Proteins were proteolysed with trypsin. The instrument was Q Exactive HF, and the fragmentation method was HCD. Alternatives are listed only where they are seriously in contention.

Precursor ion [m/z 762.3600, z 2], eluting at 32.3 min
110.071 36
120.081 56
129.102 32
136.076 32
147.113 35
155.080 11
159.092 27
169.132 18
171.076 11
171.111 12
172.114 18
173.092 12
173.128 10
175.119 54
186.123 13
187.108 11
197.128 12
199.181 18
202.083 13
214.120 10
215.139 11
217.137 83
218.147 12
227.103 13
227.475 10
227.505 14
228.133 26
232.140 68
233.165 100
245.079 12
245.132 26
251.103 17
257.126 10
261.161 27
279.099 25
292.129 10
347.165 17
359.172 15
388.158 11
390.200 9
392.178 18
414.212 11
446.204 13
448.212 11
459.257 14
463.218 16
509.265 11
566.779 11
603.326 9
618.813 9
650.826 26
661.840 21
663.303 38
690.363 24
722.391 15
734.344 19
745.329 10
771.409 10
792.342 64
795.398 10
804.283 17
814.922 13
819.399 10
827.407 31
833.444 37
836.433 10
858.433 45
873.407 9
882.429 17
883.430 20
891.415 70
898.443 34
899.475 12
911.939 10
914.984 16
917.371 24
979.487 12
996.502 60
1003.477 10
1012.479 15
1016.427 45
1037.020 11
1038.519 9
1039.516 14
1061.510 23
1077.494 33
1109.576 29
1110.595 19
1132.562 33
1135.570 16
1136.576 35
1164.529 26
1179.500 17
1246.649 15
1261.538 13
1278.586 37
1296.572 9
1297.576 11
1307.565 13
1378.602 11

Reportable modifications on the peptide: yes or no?
No, there is none to report.

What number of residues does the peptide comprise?
A total of 13 residues.

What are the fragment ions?
110.07 is H immonium, 136.08 is Y immonium, 175.12 is y1+, 251.10 is a2+, 279.10 is b2+, 392.18 is b3+, 414.21 is y7++, 463.22 is b4+, 566.78 is y10++, 603.33 is y5+, 690.36 is y6+, 827.41 is y7+, 898.44 is y8+, 1061.51 is y9+, 1132.56 is y10+

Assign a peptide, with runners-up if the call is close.
#1 DYIAYAHSTVMPR, 0.90
Probable second peptide in the scan: FIEAGQYNNHLYGTSVQSVR, charge 3, m/z 761.71; its peaks: 261.16 is b2+, 390.20 is b3+, 833.44 is y8+, 996.50 is y9+, 1246.65 is y11+